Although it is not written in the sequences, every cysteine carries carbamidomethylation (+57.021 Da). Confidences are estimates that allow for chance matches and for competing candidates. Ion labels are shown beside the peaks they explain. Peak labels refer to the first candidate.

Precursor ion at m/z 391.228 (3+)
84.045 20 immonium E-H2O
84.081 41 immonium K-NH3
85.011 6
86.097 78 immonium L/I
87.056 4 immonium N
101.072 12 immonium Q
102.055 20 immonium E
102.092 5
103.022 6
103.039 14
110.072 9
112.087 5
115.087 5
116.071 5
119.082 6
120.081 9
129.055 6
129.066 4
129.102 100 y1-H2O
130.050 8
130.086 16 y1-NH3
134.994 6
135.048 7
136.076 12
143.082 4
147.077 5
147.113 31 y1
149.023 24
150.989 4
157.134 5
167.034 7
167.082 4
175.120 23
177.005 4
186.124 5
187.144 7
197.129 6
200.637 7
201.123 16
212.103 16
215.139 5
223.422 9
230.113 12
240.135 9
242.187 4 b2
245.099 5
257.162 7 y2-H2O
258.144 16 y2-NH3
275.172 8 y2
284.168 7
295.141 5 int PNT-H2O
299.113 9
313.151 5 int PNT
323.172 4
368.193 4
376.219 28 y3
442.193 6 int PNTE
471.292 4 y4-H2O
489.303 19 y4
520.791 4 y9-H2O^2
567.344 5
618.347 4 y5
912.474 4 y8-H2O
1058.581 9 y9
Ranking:
  IKPNTEITQK (confidence 0.99)
Intensity explained: 58%; Backbone bonds with an ion: 7 of 9; Source protein: Proteasome component ECM29 (ECM29, P38737); Residues: 1708-1717; Species: Saccharomyces cerevisiae; Stretches of unproven order: P3-T5

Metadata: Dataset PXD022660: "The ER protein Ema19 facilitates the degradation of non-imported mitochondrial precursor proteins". The study covers Chlamydomonas reinhardtii and Saccharomyces cerevisiae. Sample details: material: cell lysate; medium: full medium with 2% glucose; extract: GFP-Trap co-immunoprecipitation, on-bead tryptic digest. The digest was prepared with trypsin. Source instrument: Q Exactive HF. Multiply charged fragments may be listed at their singly charged m/z, since the data were charge-deconvoluted.